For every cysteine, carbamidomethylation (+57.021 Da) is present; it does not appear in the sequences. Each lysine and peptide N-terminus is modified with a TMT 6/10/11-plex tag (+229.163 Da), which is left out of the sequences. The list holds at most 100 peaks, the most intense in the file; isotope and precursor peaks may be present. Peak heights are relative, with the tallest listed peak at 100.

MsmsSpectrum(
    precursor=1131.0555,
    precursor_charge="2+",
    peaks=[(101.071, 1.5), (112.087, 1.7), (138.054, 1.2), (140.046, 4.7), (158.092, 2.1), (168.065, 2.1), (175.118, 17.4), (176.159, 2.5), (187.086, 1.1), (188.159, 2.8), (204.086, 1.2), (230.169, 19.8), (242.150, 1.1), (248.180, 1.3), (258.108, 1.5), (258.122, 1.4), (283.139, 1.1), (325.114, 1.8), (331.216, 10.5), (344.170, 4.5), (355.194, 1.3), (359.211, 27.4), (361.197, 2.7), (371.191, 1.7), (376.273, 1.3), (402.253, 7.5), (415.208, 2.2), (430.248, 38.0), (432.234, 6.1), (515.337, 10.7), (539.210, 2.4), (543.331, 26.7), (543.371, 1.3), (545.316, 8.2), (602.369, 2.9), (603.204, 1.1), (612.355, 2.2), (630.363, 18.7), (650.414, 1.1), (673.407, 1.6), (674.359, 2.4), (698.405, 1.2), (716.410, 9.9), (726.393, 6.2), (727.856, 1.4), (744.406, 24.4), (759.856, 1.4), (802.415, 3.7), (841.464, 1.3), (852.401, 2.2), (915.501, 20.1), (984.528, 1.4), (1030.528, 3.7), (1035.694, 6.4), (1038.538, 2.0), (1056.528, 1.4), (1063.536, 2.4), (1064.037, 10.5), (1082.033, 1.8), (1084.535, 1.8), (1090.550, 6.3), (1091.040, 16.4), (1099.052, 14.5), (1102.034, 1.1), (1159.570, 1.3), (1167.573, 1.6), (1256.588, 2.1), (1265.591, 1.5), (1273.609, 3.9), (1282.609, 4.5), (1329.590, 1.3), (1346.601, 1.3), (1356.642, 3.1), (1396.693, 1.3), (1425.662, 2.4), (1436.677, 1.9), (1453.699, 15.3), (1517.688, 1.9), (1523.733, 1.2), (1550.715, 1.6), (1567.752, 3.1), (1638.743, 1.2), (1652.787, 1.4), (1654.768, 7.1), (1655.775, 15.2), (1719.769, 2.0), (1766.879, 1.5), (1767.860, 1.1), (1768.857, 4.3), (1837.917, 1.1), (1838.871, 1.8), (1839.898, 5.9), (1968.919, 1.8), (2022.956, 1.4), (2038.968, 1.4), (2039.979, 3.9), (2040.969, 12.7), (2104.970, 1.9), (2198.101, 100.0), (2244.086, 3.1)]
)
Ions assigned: immonium Q = 101.071; immonium R-NH3 = 112.087; y(1)-NH3 = 158.092; y(1) = 175.118; cleaved tag = 230.169; internal LQ = 242.150; internal QE = 258.108; internal AW = 258.122; a(1) = 331.216; y(2)-NH3 = 344.170; b(1) = 359.211; y(2) = 361.197; internal LQE = 371.191; a(2) = 402.253; y(3)-NH3 = 415.208; b(2) = 430.248; y(3) = 432.234; a(3) = 515.337; b(3) = 543.331; y(4) = 545.316; a(4) = 602.369; internal PM(+15.99)NED = 603.204; b(4)-H2O = 612.355; b(4) = 630.363; y(5) = 674.359; a(5) = 716.410; b(5)-H2O = 726.393; b(5) = 744.406; y(6) = 802.415; b(6) = 841.464; y(7) = 915.501; y(8) = 1030.528; b(8)-CH4SO = 1038.538; prec-CH4SO 2+ = 1099.052; y(9) = 1159.570; b(9)-CH4SO = 1167.573; y(10)-NH3 = 1256.588; y(10) = 1273.609; b(10)-CH4SO = 1282.609; b(10) = 1346.601; y(11)-CH4SO = 1356.642; y(12)-CH4SO = 1453.699; y(12) = 1517.688; y(13)-CH4SO = 1567.752; b(13)-CH4SO = 1652.787; y(14)-CH4SO = 1654.768; y(15)-CH4SO = 1767.860
Assignment: EAISNPM(+15.99)NEDLQEIAWR
Estimated confidence: very strong
Mods: oxidation on M7
Precursor mass error: -1.4 ppm
Share of listed intensity explained: 58%
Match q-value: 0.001
Stretches of unproven order: none

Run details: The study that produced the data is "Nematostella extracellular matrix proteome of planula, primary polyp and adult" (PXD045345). Sampled organism(s): Nematostella vectensis. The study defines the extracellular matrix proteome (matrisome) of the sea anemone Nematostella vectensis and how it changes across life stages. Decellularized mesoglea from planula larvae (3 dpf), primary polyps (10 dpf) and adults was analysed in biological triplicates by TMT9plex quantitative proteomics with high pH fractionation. The sample: material: decellularized mesoglea (extracellular matrix). The digesting enzyme was trypsin. Data were collected on Q Exactive.